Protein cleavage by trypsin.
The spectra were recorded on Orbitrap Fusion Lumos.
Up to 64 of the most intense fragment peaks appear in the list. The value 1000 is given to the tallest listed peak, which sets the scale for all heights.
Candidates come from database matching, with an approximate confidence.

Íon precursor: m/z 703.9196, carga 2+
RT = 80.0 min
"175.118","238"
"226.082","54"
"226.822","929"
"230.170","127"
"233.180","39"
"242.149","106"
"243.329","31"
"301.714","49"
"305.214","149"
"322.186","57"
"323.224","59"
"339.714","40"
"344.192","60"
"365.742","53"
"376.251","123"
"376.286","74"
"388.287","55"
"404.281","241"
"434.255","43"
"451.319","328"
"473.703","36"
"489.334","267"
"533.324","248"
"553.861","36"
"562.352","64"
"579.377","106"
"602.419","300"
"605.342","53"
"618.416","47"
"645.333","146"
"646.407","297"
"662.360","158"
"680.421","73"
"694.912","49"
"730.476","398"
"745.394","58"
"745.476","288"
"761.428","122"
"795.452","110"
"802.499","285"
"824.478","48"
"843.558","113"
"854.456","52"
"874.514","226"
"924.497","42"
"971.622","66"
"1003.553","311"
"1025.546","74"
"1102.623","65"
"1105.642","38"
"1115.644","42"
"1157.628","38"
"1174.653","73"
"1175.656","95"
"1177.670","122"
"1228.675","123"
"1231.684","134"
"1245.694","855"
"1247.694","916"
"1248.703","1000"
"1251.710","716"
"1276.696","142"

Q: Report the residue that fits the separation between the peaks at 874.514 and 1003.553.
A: The gap comes to 129.039. The residue that fits is glutamate (E), residue mass 129.043.

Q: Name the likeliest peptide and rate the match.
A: [TMTpro]-VELVGPFSVR [99%]

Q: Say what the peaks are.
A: y1 = 175.118 | whole tag = 305.214 | y3-NH3 = 344.192 | a1 = 376.286 | b1 = 404.281 | b2 = 533.324 | y5 = 605.342 | a3 = 618.416 | y6-NH3 = 645.333 | b3 = 646.407 | y6 = 662.360 | prec-H2O 2+ = 694.912 | b4 = 745.476 | y7 = 761.428 | b5 = 802.499 | y8 = 874.514 | y9 = 1003.553 | b8-H2O = 1115.644
Likely interfering peptide: [TMTpro]-ALLQLQITEDTQK[TMTpro] (3+, m/z 703.75): y1 = 451.319 | b2 = 489.334 | y2 = 579.377 | b3 = 602.419 | y3 = 680.421 | b4 = 730.476 | y4 = 795.452 | b5 = 843.558 | y5 = 924.497 | b6 = 971.622 | y6 = 1025.546